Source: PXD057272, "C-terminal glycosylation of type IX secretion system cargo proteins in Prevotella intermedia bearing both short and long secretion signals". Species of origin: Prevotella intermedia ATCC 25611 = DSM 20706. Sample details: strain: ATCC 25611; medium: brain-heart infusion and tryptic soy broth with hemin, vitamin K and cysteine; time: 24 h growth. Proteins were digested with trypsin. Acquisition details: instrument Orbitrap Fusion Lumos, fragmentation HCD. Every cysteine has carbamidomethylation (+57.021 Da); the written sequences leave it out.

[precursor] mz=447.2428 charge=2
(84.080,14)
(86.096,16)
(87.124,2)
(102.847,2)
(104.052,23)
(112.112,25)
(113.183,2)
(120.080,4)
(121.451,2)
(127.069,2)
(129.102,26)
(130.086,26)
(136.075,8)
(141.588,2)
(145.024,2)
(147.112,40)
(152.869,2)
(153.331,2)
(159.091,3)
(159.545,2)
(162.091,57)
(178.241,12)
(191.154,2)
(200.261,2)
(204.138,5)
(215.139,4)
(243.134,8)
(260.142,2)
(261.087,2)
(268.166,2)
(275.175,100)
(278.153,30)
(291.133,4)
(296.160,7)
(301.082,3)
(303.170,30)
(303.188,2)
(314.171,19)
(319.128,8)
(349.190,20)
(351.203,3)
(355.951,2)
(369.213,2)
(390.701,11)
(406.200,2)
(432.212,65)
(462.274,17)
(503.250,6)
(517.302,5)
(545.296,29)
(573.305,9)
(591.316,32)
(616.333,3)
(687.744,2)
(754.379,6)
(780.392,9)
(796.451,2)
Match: (+26)-LYELAMK
Estimated probability: 0.90
Runners-up: -
Modified residues: an acetaldehyde adduct on the N-terminus
Theoretical neutral mass: 892.4728 Da
Precursor error: -2.0 ppm
Explained intensity: 77%
Observed mass: 892.471 Da
Marked peaks:
  84.080 immonium K-17
  86.096 immonium L/I
  104.052 immonium M
  112.112 a1
  129.102 y1-18
  130.086 y1-17
  136.075 immonium Y
  147.112 y1
  215.139 EL-28 internal
  243.134 EL internal
  260.142 y2-18
  275.175 a2
  278.153 y2
  296.160 y5^2+
  303.170 b2
  314.171 ELA internal
  349.190 y3
  406.200 YEL internal
  432.212 b3
  462.274 y4
  517.302 a4
  545.296 b4
  573.305 y5-18
  591.316 y5
  616.333 b5
  754.379 y6